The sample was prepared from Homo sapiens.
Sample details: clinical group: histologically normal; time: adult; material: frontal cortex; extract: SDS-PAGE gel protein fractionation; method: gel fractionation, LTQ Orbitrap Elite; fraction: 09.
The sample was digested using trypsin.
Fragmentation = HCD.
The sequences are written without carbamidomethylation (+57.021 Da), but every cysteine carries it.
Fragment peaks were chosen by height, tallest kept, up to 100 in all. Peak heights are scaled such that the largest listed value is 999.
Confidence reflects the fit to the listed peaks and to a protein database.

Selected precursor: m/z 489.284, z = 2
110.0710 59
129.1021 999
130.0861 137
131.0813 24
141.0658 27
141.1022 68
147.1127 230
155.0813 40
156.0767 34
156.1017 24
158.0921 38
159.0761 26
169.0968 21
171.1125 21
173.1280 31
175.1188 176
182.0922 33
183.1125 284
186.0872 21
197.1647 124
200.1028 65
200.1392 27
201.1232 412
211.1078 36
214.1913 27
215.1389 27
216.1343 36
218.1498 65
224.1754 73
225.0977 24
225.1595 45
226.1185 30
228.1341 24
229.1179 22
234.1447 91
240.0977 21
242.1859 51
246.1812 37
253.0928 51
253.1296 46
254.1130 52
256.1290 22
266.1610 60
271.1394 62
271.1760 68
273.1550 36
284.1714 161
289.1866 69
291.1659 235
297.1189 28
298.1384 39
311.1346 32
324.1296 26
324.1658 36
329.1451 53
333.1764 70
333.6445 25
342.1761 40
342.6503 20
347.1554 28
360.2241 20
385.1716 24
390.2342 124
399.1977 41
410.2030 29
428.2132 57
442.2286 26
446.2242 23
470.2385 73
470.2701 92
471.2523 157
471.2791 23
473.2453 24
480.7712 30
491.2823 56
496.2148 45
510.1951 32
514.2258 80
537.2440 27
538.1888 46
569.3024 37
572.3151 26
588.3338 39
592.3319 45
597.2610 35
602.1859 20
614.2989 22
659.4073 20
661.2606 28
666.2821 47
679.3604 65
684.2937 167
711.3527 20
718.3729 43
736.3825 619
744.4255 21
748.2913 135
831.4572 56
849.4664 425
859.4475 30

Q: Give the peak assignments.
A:
- 147.11: y1
- 234.14: y2
- 291.17: y3
- 390.23: y4
- 491.28: y5
- 592.33: y6
- 679.36: y7
- 736.38: y8
- 849.47: y9
- 242.19: b2
- 588.33: b6
- 744.43: b8
- 831.46: b9
- 129.10: y1-H2O
- 130.09: y1-NH3
- 216.13: y2-H2O
- 273.16: y3-H2O
- 718.37: y8-H2O
- 224.18: b2-H2O
- 225.16: b2-NH3
- 214.19: a2
- 480.77: parent-NH3++
- 347.16: int. GSTT

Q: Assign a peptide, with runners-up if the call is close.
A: KLGSTTVGSK
Confidence: 99%